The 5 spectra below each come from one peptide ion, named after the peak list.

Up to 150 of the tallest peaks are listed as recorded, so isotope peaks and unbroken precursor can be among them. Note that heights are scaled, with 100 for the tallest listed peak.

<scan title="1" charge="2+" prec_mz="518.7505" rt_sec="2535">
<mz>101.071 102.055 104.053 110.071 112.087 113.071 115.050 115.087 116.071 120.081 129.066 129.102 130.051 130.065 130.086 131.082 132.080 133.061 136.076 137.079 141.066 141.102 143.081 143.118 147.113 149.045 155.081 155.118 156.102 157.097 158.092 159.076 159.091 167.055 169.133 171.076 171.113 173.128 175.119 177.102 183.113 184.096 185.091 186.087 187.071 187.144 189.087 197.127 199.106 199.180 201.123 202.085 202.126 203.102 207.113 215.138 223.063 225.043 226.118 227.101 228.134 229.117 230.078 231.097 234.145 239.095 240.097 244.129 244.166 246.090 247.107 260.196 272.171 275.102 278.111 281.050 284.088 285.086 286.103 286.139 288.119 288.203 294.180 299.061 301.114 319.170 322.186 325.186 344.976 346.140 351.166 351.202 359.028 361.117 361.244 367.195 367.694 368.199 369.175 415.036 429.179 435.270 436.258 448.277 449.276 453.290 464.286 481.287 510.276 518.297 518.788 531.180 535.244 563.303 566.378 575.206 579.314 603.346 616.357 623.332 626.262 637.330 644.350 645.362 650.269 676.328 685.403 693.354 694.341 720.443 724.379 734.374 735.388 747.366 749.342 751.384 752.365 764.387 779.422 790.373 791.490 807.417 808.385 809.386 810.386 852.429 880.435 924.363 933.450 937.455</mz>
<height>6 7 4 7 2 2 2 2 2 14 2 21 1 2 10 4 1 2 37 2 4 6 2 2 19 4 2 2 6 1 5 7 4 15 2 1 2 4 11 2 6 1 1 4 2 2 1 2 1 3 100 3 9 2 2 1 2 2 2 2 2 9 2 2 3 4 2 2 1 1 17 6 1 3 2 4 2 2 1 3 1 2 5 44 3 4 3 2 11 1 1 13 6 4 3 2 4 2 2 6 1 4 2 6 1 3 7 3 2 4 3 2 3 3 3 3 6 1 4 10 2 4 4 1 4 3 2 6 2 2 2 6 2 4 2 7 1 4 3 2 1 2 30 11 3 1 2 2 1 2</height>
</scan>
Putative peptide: DIGGMDSTLK (99%)
Theoretical neutral mass: 1035.4907 Da | Precursor neutral mass: 1035.486 Da
Assigned peaks:
- a2, 201.123
- y8, 808.385
- y1-H2O, 129.102
- y1, 147.113
- y8 M+1, 809.386
- y1-NH3, 130.086
- a2 M+1, 202.126
- b2, 229.117
- y4, 448.277
- y2, 260.196
- M immonium, 104.053
- internal-GGMD, 361.117
- y5, 563.303
- y6-H2O, 676.328
- y3, 361.244
- y8 M+2, 810.386
- b3, 286.139
- y6, 694.341
- y8-H2O, 790.373
- internal-IGG, 228.134
- y4 M+1, 449.276
- internal-GGM, 246.090

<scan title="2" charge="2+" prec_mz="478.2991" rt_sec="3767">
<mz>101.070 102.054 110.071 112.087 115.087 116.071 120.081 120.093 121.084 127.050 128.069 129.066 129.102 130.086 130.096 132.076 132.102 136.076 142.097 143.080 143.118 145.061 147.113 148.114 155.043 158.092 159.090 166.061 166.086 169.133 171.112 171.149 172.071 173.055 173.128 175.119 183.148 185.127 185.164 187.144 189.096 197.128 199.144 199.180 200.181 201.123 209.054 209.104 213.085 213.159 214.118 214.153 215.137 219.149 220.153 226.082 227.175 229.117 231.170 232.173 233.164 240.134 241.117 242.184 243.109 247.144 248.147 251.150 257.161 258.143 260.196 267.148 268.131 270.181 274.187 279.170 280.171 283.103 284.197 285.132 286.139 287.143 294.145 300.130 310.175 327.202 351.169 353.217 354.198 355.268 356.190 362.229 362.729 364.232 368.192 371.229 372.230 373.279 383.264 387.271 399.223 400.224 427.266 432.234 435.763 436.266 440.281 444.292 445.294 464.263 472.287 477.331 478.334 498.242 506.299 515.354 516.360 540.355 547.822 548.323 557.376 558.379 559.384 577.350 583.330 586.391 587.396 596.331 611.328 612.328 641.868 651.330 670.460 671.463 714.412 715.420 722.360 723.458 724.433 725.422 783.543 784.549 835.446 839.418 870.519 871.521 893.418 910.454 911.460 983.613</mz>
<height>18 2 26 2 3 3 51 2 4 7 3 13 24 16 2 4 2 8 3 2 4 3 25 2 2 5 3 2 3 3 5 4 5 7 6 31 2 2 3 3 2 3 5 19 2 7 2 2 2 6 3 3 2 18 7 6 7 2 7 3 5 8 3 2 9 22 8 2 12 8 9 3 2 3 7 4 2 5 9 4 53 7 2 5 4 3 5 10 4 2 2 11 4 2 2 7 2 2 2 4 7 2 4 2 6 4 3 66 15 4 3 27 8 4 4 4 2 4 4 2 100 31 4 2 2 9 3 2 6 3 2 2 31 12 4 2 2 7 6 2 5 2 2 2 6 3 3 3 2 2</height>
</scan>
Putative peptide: GDLILGIVR (99%)
Theoretical neutral mass: 954.5862 Da | Precursor neutral mass: 954.584 Da
Assigned peaks:
- y5, 557.376
- y4, 444.292
- b3, 286.139
- y1, 175.119
- y5 M+1, 558.379
- y6, 670.460
- y4 M+1, 445.294
- y2-NH3, 257.161
- y6 M+1, 671.463
- internal-ILG, 284.197
- a3, 258.143
- b4, 399.223
- b3 M+1, 287.143
- a4, 371.229
- y2, 274.187
- b2, 173.055
- y1-NH3, 158.092
- y7, 783.543
- y3, 387.271
- y4-NH3, 427.266
- y5-NH3, 540.355
- y5 M+2, 559.384
- a2, 145.061
- internal-GIV, 270.181
- b3-H2O, 268.131
- R-NH3 immonium, 112.087
- b4 M+1, 400.224
- y7 M+1, 784.549
- a4 M+1, 372.230
- internal-LGIV, 383.264
- b2-H2O, 155.043

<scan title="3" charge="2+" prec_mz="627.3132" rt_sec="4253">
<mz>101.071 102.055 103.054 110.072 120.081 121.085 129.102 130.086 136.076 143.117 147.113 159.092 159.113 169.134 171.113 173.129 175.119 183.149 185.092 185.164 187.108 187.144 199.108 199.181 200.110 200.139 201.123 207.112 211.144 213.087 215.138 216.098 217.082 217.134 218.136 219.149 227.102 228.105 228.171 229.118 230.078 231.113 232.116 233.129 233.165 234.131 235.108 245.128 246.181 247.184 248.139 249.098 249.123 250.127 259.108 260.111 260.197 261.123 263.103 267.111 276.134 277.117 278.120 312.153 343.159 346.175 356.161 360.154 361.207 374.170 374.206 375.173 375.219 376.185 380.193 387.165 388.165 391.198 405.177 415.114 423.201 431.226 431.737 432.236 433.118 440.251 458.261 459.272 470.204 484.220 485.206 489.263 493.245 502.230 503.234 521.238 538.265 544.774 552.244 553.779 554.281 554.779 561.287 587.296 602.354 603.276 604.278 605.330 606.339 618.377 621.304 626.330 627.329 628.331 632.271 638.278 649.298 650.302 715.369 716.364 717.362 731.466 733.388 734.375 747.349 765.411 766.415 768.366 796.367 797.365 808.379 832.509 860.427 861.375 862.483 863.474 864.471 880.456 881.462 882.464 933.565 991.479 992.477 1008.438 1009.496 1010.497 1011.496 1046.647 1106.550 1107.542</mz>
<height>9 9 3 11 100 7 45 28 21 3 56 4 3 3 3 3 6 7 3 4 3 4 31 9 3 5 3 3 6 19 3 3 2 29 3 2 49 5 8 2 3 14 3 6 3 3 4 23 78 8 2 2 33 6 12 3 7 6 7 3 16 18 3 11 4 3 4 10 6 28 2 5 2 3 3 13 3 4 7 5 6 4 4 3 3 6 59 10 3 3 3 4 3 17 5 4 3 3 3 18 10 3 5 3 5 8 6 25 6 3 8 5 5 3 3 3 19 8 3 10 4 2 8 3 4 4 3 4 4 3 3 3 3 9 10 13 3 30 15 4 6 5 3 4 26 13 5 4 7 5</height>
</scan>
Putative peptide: FPEFQFPDVK (99%)
Theoretical neutral mass: 1252.6128 Da | Precursor neutral mass: 1252.612 Da
Assigned peaks:
- F immonium, 120.081
- y2, 246.181
- y4, 458.261
- y1, 147.113
- internal-PE, 227.102
- y1-H2O, 129.102
- internal-EF-CO, 249.123
- internal-PE-CO, 199.108
- y7, 880.456
- a2, 217.134
- y1-NH3, 130.086
- b3, 374.170
- y8, 1009.496
- y5, 605.330
- b2, 245.128
- internal-PD, 213.087
- b5, 649.298
- y9++, 553.779
- internal-EF, 277.117
- internal-PEFQ, 502.230
- internal-FQ, 276.134
- y7 M+1, 881.462
- y8 M+1, 1010.497
- internal-EFQ-H2O, 387.165
- internal-EF-H2O, 259.108
- internal-PDV, 312.153
- internal-FPD, 360.154
- y9++ M+1, 554.281
- y6-NH3, 716.364
- E immonium, 102.055
- Q immonium, 101.071
- y2-H2O, 228.171
- a5, 621.304
- y2 M+1, 247.184
- b5 M+1, 650.302
- y6, 733.388
- internal-EFQ, 405.177
- F immonium M+1, 121.085
- y9, 1106.550
- y3, 361.207
- internal-FQF, 423.201
- y4-H2O, 440.251
- internal-EF-CO M+1, 250.127
- internal-PE M+1, 228.105
- y8-H2O, 991.479
- internal-PEFQ M+1, 503.234
- y8 M+2, 1011.496
- b3 M+1, 375.173
- b6, 796.367
- y7 M+2, 882.464
- b8, 1008.438
- b3-H2O, 356.161
- y6-NH3 M+1, 717.362
- b4, 521.238
- internal-EF M+1, 278.120
- internal-EFQF, 552.244
- a2 M+1, 218.136
- a4, 493.245
- y9++ M+2, 554.779
- a3, 346.175
- b6 M+1, 797.365
- internal-EF-H2O M+1, 260.111
- b5-NH3, 632.271
- y8-H2O M+1, 992.477
- internal-EFQ-H2O M+1, 388.165
- y9-H2O++, 544.774
- internal-PD-CO, 185.092
- internal-PE-CO M+1, 200.110
- internal-FQ-CO, 248.139

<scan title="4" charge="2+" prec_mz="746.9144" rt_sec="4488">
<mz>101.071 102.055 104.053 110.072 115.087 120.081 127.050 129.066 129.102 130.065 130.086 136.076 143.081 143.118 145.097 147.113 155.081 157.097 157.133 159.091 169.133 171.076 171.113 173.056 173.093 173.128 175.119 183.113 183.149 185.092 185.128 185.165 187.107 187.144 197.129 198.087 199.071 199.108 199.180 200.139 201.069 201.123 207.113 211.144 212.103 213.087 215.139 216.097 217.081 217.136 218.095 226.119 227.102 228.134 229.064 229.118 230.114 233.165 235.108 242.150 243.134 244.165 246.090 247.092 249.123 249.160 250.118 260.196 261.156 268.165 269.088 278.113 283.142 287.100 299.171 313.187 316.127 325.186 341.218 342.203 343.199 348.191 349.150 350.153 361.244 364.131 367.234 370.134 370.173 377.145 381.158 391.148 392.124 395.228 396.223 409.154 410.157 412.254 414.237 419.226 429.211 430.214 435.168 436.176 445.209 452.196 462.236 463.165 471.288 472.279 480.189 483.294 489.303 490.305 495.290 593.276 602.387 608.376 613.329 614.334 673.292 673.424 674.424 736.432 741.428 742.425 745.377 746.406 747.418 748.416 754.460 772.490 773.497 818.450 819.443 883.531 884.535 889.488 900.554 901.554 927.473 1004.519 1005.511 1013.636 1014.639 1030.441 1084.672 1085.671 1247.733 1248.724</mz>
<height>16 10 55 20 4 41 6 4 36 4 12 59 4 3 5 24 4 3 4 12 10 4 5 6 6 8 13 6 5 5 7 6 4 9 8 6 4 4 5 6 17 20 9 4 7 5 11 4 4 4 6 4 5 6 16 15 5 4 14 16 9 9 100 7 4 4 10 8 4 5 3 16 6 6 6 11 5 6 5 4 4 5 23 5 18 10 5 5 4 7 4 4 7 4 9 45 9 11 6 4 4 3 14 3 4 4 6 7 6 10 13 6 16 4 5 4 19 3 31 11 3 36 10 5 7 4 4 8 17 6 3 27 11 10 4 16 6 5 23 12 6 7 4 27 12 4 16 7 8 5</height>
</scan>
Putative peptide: MNYALQVALQTIK (99%)
Theoretical neutral mass: 1491.8119 Da | Precursor neutral mass: 1491.814 Da
Assigned peaks:
- b2, 246.090
- Y immonium, 136.076
- M immonium, 104.053
- b3, 409.154
- y1-H2O, 129.102
- y6, 673.424
- y7, 772.490
- y9, 1013.636
- y1, 147.113
- y8, 900.554
- internal-NYA, 349.150
- y5, 602.387
- y3, 361.244
- y4, 489.303
- internal-NY, 278.113
- internal-LQ, 242.150
- Q immonium, 101.071
- y10, 1084.672
- b2-NH3, 229.064
- y8-NH3, 883.531
- internal-YA, 235.108
- b4, 480.189
- y1-NH3, 130.086
- y9 M+1, 1014.639
- y8 M+1, 901.554
- internal-ALQ, 313.187
- internal-ALQV, 412.254
- y7 M+1, 773.497
- internal-TI, 215.139
- y4-NH3, 472.279
- internal-NY-CO, 250.118
- y6 M+1, 674.424
- internal-YA-CO, 207.113
- internal-TI-CO, 187.144
- b3 M+1, 410.157
- y2, 260.196
- y11, 1247.733
- internal-TI-H2O, 197.129
- internal-QT-H2O, 212.103
- y10 M+1, 1085.671
- b4-NH3, 463.165
- b9, 1004.519
- b2 M+1, 247.092
- b3-NH3, 392.124
- internal-AL, 185.128
- internal-QV, 228.134
- internal-QVA, 299.171
- internal-ALQT, 414.237
- internal-LQT-H2O, 325.186
- internal-QV-CO, 200.139
- a2, 218.095
- internal-NYAL, 462.236
- y8-NH3 M+1, 884.535
- y4-H2O, 471.288
- internal-NYA M+1, 350.153
- internal-LQV, 341.218
- internal-VA, 171.113
- internal-QT, 230.114
- internal-YAL, 348.191
- b5, 593.276
- internal-AL-CO, 157.133
- y4 M+1, 490.305
- a4, 452.196
- internal-LQT, 343.199
- a3, 381.158
- internal-VA-CO, 143.118

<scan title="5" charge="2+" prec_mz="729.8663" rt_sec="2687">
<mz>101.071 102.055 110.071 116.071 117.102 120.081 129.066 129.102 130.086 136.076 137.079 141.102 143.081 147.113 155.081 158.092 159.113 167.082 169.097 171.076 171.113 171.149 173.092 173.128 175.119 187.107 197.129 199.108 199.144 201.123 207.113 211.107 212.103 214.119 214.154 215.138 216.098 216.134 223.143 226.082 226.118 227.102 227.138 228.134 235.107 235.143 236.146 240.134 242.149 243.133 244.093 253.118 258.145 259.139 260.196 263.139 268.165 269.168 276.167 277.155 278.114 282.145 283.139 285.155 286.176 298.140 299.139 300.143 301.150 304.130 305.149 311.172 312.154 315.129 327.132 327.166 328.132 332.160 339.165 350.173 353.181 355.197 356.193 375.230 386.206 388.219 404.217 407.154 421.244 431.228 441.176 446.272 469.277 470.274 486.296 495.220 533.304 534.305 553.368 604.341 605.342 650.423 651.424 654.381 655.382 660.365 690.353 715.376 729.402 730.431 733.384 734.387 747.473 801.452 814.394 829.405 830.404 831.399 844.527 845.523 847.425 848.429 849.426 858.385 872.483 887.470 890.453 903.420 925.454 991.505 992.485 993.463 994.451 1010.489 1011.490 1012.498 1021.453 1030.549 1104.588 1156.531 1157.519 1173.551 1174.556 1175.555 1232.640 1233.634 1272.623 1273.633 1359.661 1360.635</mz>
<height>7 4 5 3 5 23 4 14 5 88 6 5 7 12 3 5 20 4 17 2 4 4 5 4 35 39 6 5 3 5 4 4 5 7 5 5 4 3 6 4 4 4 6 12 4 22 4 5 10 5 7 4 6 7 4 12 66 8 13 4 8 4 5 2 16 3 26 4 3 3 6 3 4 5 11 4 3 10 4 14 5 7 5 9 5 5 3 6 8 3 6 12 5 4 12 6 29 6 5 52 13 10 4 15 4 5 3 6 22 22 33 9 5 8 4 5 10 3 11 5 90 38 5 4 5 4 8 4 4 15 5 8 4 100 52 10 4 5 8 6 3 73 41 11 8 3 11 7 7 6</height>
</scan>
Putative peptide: VSVYYNEASAVTR (99%)
Theoretical neutral mass: 1457.7151 Da | Precursor neutral mass: 1457.718 Da
Assigned peaks:
- y9, 1010.489
- y8, 847.425
- Y immonium, 136.076
- y10, 1173.551
- b3-H2O, 268.165
- y9 M+1, 1011.490
- y6, 604.341
- y10 M+1, 1174.556
- b2, 187.107
- y8 M+1, 848.429
- y1, 175.119
- y7, 733.384
- y5, 533.304
- internal-YY-CO, 299.139
- internal-VY-CO, 235.143
- a2, 159.113
- b2-H2O, 169.097
- b3, 286.176
- internal-SVY, 350.173
- y2, 276.167
- y6 M+1, 605.342
- y4, 446.272
- internal-VY, 263.139
- internal-YY, 327.132
- y10 M+2, 1175.555
- y11, 1272.623
- internal-SVY-H2O, 332.160
- y8-NH3, 830.404
- y9 M+2, 1012.498
- y7 M+1, 734.387
- y9-NH3, 993.463
- b3-H2O M+1, 269.168
- internal-YN, 278.114
- y12, 1359.661
- internal-NE, 244.093
- y2-NH3, 259.139
- y11 M+1, 1273.633
- Y immonium M+1, 137.079
- y10-NH3, 1156.531
- y7-H2O, 715.376
- internal-YNE, 407.154
- internal-YYN, 441.176
- internal-SAV, 258.145
- y5 M+1, 534.305
- y9-H2O, 992.485
- internal-NEA, 315.129
- y8 M+2, 849.426
- internal-SAV-H2O, 240.134
- internal-VT, 201.123
- y1-NH3, 158.092
- internal-AV, 171.113
- internal-NE-H2O, 226.082
- internal-VY-CO M+1, 236.146
- internal-VT-CO, 173.128
- internal-YY-CO M+1, 300.143
- E immonium, 102.055
- internal-NE-CO, 216.098
- b4-H2O, 431.228
- internal-YY M+1, 328.132

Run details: Biological source: Drosophila melanogaster. The protease used was trypsin. How were the spectra acquired? On Q Exactive, using HCD.